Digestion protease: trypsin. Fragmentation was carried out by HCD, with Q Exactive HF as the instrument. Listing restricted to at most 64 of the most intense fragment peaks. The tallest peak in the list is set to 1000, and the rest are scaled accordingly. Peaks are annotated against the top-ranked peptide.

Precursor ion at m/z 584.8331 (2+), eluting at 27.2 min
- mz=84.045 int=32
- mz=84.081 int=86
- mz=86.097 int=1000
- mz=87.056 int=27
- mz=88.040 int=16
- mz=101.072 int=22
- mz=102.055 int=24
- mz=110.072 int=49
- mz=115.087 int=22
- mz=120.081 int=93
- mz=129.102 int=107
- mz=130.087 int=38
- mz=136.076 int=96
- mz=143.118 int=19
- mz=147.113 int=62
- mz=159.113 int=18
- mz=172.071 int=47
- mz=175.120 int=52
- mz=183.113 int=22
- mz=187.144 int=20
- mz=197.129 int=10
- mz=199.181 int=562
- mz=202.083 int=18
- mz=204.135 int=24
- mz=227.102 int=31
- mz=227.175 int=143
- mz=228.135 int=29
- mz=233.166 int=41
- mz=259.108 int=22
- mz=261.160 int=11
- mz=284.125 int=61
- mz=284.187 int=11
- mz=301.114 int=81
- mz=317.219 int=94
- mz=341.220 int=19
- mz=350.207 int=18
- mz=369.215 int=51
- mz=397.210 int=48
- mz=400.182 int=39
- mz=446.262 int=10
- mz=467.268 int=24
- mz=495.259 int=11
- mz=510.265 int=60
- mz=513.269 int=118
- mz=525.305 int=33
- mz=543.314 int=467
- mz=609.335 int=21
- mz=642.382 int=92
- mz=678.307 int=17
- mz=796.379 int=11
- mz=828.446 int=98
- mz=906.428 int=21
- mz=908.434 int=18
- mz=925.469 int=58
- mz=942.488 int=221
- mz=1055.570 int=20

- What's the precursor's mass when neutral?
  It is 1167.652 Da, since (m/z − 1.00728) × 2 gives that value.

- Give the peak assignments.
  * 147.11 = y1
* 317.22 = y3
* 446.26 = y4
* 543.31 = y5
* 642.38 = y6
* 828.45 = y8
* 942.49 = y9
* 1055.57 = y10
* 227.18 = b2
* 341.22 = b3
* 129.10 = y1-H2O
* 130.09 = y1-NH3
* 525.31 = y5-H2O
* 925.47 = y9-NH3
* 199.18 = a2
* 172.07 = internal NG
* 197.13 = internal VP
* 227.10 = internal PE
* 228.14 = internal IN
* 284.13 = internal PEG
* 301.11 = internal NGE
* 397.21 = internal PEGL
* 400.18 = internal NGEV
* 84.05 = imm. E-H2O
* 84.08 = imm. K-NH3
* 86.10 = imm. L/I
* 87.06 = imm. N
* 102.06 = imm. E

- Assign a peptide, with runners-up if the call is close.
  IINGEVPEGLK - 0.99